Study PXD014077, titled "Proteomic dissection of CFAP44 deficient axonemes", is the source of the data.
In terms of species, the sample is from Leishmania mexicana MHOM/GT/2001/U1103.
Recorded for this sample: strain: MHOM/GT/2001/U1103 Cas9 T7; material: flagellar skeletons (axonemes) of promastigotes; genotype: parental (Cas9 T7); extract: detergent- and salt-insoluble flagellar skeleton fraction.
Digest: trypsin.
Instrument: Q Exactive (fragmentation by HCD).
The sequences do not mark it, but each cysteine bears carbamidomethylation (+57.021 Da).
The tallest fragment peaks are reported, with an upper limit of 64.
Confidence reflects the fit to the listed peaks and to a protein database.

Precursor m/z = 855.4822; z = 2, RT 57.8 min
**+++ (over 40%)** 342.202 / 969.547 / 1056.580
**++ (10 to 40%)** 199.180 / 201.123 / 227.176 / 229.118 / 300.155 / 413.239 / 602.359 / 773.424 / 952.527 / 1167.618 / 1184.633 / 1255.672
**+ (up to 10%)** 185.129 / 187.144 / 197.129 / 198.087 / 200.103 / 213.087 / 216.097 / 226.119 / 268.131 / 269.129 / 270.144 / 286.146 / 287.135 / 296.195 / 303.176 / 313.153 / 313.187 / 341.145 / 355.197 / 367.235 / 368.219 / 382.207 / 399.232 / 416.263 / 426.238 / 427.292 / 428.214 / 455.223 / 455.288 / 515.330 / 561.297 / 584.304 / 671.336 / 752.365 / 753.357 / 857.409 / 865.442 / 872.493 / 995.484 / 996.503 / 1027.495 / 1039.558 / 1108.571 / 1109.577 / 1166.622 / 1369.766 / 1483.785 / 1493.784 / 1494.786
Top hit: LLDLAQSPVGNSVLQR
ID confidence: very strong
Theoretical neutral mass: 1708.9472 Da
Mass error: +1.6 ppm
Explained intensity: 84%
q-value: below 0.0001
Measured neutral mass: 1708.950 Da
Fragment assignments:
303.176	y2
416.263	y3
515.330	y4
602.359	y5
773.424	y7
872.493	y8
969.547	y9
1056.580	y10
1184.633	y11
1255.672	y12
1483.785	y14
227.176	b2
342.202	b3
455.288	b4
286.146	y2-NH3
399.232	y3-NH3
952.527	y9-NH3
1039.558	y10-NH3
1166.622	y11-H2O
1167.618	y11-NH3
584.304	y11-NH3²⁺
199.180	a2
427.292	a4
185.129	int LA
197.129	int PV
198.087	int QS-H2O
200.103	int AQ
201.123	int LD-CO
216.097	int QS
229.118	int LD
287.135	int AQS
300.155	int DLA
313.153	int QSP
313.187	int LAQ
413.239	int LDLA
428.214	int DLAQ
455.223	int PVGNS